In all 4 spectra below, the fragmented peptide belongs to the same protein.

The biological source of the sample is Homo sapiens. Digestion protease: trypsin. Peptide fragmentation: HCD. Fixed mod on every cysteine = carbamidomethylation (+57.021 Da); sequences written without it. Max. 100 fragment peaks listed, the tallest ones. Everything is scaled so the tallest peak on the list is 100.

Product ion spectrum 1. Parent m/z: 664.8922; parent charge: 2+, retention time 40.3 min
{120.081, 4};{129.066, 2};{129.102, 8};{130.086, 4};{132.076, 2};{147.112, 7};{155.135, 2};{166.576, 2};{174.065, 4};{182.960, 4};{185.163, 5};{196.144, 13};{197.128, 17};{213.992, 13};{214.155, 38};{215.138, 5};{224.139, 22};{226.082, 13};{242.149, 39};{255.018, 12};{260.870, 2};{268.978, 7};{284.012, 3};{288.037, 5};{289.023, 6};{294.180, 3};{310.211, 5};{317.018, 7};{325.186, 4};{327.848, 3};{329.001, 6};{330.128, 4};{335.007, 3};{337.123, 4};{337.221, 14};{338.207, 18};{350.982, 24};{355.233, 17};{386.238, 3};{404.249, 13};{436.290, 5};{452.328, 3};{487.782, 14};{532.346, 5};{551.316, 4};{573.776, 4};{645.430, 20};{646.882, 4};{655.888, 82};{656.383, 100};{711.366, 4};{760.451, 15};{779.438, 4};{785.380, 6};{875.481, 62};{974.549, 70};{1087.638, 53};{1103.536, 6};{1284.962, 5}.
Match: QLIVDDLKGSLK
ID confidence: firm
Other possibilities: n/a
Fragment matches: y1 at 147.112, y4 at 404.249, y5 at 532.346, y6 at 645.430, y7 at 760.451, y8 at 875.481, y9 at 974.549, y9(2+) at 487.782, y10 at 1087.638, b2 at 242.149, b3 at 355.233, y1-18 at 129.102, y1-17 at 130.086, y4-18 at 386.238, b2-18 at 224.139, b3-18 at 337.221, b3-17 at 338.207, b4-18 at 436.290, b5-18 at 551.316, b7-18 at 779.438, a2 at 214.155, parent-18(2+) at 655.888, parent-17(2+) at 656.383, VDD internal at 330.128

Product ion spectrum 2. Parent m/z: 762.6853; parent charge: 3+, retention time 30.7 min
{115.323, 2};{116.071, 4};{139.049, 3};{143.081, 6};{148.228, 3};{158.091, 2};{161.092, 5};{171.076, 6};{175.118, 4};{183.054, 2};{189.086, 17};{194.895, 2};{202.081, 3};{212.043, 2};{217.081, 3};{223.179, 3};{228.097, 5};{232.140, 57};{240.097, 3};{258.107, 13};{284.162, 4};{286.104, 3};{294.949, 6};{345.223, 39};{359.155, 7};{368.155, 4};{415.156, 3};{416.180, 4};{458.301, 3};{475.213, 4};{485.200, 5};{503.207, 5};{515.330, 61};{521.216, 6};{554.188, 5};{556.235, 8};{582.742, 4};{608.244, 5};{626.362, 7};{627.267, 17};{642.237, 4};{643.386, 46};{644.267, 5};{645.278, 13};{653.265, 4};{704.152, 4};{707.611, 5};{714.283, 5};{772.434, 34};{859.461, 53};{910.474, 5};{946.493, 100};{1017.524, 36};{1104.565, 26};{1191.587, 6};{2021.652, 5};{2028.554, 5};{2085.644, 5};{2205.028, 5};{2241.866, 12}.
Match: STSTGSAASSGSNSSASSEQGLLGR
ID confidence: firm
Other possibilities: n/a
Fragment matches: y1 at 175.118, y2 at 232.140, y3 at 345.223, y4 at 458.301, y5 at 515.330, y6 at 643.386, y7 at 772.434, y8 at 859.461, y9 at 946.493, y10 at 1017.524, y11 at 1104.565, y12 at 1191.587, b2 at 189.086, b6 at 521.216, y1-17 at 158.091, y6-17 at 626.362, b2-18 at 171.076, b3-18 at 258.107, b4-18 at 359.155, b5-18 at 416.180, b6-18 at 503.207, b8-18 at 645.278, a2 at 161.092, AA internal at 143.081, SN internal at 202.081, SE internal at 217.081

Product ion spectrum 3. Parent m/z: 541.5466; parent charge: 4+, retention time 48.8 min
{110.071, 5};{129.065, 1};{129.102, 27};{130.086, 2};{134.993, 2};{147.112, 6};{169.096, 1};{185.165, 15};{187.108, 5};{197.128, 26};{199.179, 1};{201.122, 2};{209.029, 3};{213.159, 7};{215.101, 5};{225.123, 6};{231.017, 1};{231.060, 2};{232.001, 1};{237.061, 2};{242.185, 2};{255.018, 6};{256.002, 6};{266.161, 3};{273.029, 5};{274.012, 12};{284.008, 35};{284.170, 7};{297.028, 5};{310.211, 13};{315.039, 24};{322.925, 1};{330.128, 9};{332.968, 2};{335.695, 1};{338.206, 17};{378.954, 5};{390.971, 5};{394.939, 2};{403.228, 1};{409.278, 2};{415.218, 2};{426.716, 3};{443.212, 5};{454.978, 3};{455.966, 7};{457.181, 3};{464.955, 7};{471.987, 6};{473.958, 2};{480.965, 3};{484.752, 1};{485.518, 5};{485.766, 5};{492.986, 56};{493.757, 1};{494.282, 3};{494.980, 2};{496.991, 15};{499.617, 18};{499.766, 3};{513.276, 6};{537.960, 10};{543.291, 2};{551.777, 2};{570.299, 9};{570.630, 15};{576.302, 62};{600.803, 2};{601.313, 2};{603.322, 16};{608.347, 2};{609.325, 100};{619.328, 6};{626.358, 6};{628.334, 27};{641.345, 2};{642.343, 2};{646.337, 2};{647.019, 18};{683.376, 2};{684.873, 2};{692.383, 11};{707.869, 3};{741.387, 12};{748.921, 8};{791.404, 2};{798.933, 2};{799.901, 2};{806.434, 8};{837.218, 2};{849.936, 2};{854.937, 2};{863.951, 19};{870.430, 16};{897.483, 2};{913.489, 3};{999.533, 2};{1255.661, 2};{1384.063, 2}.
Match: (pyro)-QLIVDDLKGSLKEDLTQHK
ID confidence: firm
Other possibilities: n/a
Fragment matches: y1 at 147.112, y2 at 284.170, y4 at 513.276, y5 at 626.358, y6 at 741.387, y7 at 870.430, y8(2+) at 499.766, y11 at 1255.661, y11(2+) at 628.334, y12(2+) at 692.383, y13(2+) at 748.921, y13(3+) at 499.617, y14(2+) at 806.434, y14(3+) at 537.960, y15(2+) at 863.951, y15(3+) at 576.302, y16(2+) at 913.489, y16(3+) at 609.325, y17(3+) at 647.019, y17(4+) at 485.518, b2 at 225.123, b3 at 338.206, y1-18 at 129.102, y1-17 at 130.086, y2-18 at 266.161, y5-18 at 608.347, y7-18(2+) at 426.716, y11-18(2+) at 619.328, y12-18(2+) at 683.376, y15-18(2+) at 854.937, a2 at 197.128, a3 at 310.211, IV-28 internal at 185.165, VD-28 internal at 187.108, SL internal at 201.122, IV internal at 213.159, VD internal at 215.101, DD internal at 231.060, LK internal at 242.185, VDD internal at 330.128, IVDD internal at 443.212, immonium H at 110.071, y17(4+)+i at 485.766

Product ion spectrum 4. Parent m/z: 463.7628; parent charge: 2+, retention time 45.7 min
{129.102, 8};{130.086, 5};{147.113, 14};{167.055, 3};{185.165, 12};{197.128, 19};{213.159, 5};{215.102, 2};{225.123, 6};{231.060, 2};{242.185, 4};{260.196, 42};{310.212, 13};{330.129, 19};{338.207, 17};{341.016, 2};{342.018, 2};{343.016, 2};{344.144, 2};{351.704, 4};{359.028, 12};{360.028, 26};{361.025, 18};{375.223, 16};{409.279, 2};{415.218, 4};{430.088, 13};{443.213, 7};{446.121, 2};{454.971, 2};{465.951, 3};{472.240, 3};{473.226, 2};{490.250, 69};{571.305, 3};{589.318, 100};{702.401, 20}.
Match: (pyro)-QLIVDDLK
ID confidence: firm
Other possibilities: n/a
Fragment matches: y1 at 147.113, y2 at 260.196, y3 at 375.223, y4 at 490.250, y5 at 589.318, y6 at 702.401, y6(2+) at 351.704, b2 at 225.123, b3 at 338.207, y1-18 at 129.102, y1-17 at 130.086, y2-18 at 242.185, y4-18 at 472.240, y4-17 at 473.226, y5-18 at 571.305, a2 at 197.128, a3 at 310.212, IV-28 internal at 185.165, IV internal at 213.159, VD internal at 215.102, DD internal at 231.060, VDD internal at 330.129, DDL internal at 344.144, IVDD internal at 443.213

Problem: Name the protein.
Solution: Protein sprouty homolog 1 (SPRY1, O43609).

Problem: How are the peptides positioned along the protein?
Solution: STSTGSAASSGSNSSASSEQGLLGR (114-138), QLIVDDLK (160-167), QLIVDDLKGSLK (160-171), QLIVDDLKGSLKEDLTQHK (160-178).

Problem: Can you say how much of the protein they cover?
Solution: Of 319 residues, they cover 44 (14%).